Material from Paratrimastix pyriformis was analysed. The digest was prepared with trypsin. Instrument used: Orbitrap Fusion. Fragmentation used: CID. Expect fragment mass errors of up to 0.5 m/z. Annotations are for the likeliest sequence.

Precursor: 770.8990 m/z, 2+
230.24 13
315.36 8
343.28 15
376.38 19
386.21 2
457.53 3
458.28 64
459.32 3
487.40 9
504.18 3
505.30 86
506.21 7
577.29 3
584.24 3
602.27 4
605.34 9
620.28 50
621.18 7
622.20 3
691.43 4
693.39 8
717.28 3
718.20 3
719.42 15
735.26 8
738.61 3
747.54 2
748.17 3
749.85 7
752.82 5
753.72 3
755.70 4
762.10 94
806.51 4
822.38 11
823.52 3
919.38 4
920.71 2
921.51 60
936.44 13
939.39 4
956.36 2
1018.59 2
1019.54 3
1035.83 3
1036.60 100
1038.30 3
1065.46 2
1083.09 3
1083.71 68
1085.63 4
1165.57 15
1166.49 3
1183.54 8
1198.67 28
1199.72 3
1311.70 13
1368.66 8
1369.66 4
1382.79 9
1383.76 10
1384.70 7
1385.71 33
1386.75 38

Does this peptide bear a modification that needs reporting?
Yes, list a TMT 6/10/11-plex tag on the N-terminus and a TMT 6/10/11-plex tag on K9.

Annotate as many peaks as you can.
y1 +K(tmt) at 376.38, y2 +E at 505.30, y3 +D at 620.28, y5 +SD at 822.38, y6 +N at 936.44, y7 +F at 1083.71, y8 +D at 1198.67, b1 +(tmt)-L at 343.28, b2 +D at 458.28, b3 +F at 605.34, b4 +N at 719.42, b5 +S at 806.51, b6 +D at 921.51, b7 +D at 1036.60, b8 +E at 1165.57, y2-18 at 487.40, y3-18 at 602.27, y6-17 at 919.38, y7-18 at 1065.46, b7-18 at 1018.59, b7-17 at 1019.54, a1 at 315.36, a3 at 577.29, a4 at 691.43, prec-18(2+) at 762.10, b2 isotope at 459.32, y2 isotope at 506.21, y3 isotope at 621.18, y5 isotope at 823.52, b8 isotope at 1166.49, y8 isotope at 1199.72

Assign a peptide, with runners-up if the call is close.
(tmt)-LDFNSDDEK(tmt) - almost certain

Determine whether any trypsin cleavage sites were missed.
No.

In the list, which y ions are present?
y1, y2, y3, y5, y6, y7 and y8.